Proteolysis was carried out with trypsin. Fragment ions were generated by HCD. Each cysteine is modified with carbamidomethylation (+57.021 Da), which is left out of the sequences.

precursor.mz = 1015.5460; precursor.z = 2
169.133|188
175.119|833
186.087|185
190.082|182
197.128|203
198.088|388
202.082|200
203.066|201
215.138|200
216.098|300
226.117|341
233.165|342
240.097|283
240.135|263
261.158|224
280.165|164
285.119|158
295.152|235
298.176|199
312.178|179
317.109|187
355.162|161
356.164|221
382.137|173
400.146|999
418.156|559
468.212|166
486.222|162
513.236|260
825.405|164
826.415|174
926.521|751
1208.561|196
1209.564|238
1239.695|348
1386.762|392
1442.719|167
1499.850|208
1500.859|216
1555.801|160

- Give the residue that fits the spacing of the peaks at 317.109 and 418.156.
  It works out to 101.047, which fits threonine (T) (residue mass 101.048).

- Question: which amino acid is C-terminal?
  R (arginine).

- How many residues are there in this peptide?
  Length: 18 residues.

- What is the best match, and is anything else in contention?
  - DSNTLLFGQKPVTVFAHR	99%

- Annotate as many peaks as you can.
  - y1, 175.119
- y2, 312.178
- y8, 926.521
- y11, 1239.695
- y12, 1386.762
- y13, 1499.850
- b2, 203.066
- b3, 317.109
- b4, 418.156
- y2-NH3, 295.152
- b4-H2O, 400.146
- int PV-CO, 169.133
- int GQ, 186.087
- int PV, 197.128
- int NT-H2O, 198.088
- int SN, 202.082
- int TL, 215.138
- int NT, 216.098
- int LF-CO, 233.165
- int LF, 261.158
- int PVT-H2O, 280.165
- int PVT, 298.176
- y13 13C, 1500.859

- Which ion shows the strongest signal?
  Peak at m/z 400.146, assigned b4-H2O: the first 4 residues (DSNT), charge 1+ after loss of water.